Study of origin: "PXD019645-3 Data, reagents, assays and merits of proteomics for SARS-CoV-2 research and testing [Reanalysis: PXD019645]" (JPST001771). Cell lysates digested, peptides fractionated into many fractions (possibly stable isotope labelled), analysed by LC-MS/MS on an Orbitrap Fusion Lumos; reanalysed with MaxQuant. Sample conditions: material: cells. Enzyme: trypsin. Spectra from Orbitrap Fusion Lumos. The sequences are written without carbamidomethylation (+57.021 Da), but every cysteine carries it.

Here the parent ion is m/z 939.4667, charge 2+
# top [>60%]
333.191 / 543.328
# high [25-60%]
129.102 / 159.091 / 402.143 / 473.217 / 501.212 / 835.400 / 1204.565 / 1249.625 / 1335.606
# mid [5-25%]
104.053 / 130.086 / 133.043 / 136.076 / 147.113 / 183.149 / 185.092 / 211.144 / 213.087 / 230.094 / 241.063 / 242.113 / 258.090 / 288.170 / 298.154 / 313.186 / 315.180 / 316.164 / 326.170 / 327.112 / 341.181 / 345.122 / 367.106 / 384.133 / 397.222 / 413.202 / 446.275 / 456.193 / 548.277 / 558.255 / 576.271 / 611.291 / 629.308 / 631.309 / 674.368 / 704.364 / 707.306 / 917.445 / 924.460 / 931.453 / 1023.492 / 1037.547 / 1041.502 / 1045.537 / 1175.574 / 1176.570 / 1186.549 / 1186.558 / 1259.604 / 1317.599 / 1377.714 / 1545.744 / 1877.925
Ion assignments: y1 +K 147.113 | y2 +W 333.191 | y3 +I 446.275 | y4 +P 543.328 | y5 +M 674.368 | y7 +SY 924.460 | y8 +L 1037.547 | y10 +PD 1249.625 | y11 +K 1377.714 | b2 +CP 258.090 | b3 +S 345.122 | b4 +G 402.143 | b5 +V 501.212 | b6 +K 629.308 | b10 1041.502 | b11 +Y 1204.565 | b12 +M 1335.606 | b14 +PI 1545.744 | y1-18 129.102 | y1-17 130.086 | y2-18 315.180 | y2-17 316.164 | b3-18 327.112 | b4-18 384.133 | b6-18 611.291 | b10-18 1023.492 | b11-18 1186.558 | b12-18 1317.599 | a1 133.043 | a2 230.094 | a5 473.217 | a11 1176.570 | precursor 1877.925 | int(PI-28) 183.149 | int(PS) 185.092 | int(PI) 211.144 | int(PD) 213.087 | int(PSG) 242.113 | int(PDL) 326.170 | int(KPD) 341.181 | int(PIW) 397.222 | int(PDLS) 413.202 | int(PDLSYM) 707.306 | Imm-M 104.053 | Imm-Y 136.076 | Imm-W 159.091
Best hit: CPSGVKPDLSYMPIWK
Estimated probability: 99%
Modified residues: only the fixed ones | Chemical formula: C86H132N20O23S2 | Theoretical neutral mass: 1876.9216 Da | Matched intensity: 83% | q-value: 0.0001 | Residues whose order the peaks leave open: C1-P2, P7-D8